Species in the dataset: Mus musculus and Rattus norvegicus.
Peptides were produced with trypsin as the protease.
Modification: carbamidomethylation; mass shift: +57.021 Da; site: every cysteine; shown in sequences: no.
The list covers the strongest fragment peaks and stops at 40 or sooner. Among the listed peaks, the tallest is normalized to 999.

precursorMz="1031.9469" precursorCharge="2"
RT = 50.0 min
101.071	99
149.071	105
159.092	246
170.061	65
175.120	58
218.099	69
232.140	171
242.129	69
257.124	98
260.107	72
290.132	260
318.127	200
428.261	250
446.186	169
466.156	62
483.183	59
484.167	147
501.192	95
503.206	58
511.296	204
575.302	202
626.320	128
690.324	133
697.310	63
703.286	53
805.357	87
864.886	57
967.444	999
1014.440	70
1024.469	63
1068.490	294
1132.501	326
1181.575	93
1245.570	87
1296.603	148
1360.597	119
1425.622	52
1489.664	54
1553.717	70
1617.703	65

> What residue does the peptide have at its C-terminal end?
R, arginine.

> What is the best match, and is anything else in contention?
WMQGAEDLTPEDDM[+15.9949]PVGR [0.99]

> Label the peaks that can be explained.
immonium Q: 101.071
immonium W: 159.092
y(1): 175.120
y(2): 232.140
QGA internal: 257.124
MQ internal: 260.107
a(2): 290.132
b(2): 318.127
y(4): 428.261
b(3): 446.186
b(4): 503.206
y(5)-CH4SO: 511.296
y(5): 575.302
y(6): 690.324
b(6): 703.286
y(7): 805.357
y(9)-CH4SO: 967.444
b(9)-H2O: 1014.440
y(10)-CH4SO: 1068.490
y(10): 1132.501
y(11)-CH4SO: 1181.575
y(11): 1245.570
y(12)-CH4SO: 1296.603
y(12): 1360.597
y(13): 1489.664
y(15)-CH4SO: 1553.717
y(15): 1617.703

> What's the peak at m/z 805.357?
The peak at m/z 805.357 is y(7): the last 7 residues (DDMPVGR), charge 1+.

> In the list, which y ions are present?
y1, y2, y4, y5, y6, y7, y10, y11, y12, y13 and y15.

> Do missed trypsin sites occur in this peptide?
The peptide contains none.